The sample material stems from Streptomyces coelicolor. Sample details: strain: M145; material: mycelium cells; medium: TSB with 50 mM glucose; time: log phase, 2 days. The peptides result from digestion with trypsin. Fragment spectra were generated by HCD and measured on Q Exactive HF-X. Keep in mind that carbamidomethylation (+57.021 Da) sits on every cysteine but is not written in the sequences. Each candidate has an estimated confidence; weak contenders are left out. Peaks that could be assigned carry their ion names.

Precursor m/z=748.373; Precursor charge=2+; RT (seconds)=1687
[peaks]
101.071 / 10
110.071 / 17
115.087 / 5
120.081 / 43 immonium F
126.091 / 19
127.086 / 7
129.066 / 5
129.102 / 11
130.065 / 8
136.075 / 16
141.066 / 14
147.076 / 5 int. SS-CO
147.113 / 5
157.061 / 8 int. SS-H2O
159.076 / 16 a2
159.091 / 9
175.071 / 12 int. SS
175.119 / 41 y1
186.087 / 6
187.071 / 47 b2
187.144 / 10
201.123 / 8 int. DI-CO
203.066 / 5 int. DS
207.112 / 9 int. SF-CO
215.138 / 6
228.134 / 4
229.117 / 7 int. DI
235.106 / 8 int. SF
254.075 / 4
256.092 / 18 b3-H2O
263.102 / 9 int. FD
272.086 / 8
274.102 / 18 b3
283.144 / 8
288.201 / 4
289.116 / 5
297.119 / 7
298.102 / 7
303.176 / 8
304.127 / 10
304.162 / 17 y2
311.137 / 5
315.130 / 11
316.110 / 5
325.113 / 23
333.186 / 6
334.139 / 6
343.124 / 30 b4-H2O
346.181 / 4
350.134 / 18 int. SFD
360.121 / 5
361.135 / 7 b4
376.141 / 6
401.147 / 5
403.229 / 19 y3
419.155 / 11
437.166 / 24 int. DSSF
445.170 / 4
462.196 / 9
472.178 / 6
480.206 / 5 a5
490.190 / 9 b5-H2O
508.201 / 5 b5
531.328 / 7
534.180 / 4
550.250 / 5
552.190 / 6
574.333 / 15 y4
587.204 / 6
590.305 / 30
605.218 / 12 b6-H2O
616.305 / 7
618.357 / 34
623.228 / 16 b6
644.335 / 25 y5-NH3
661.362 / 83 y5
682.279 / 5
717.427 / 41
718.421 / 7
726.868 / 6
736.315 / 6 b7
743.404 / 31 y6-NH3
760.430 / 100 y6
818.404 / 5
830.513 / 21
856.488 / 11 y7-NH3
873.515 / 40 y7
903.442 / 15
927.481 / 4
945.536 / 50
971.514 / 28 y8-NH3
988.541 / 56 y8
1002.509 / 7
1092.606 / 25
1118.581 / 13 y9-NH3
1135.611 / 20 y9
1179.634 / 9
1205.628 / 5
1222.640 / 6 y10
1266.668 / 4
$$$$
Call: ADSSFDIVSK(carb)VER [very likely, 90%]
Molecular formula: C63H102N18O24
Intensity explained: 58%
Bonds covered: 11 of 12
Source protein: Nucleotide-binding protein SCO4614 (SCO4614, Q9F2U7)
Residues: 2-14
Protein's organism: Streptomyces coelicolor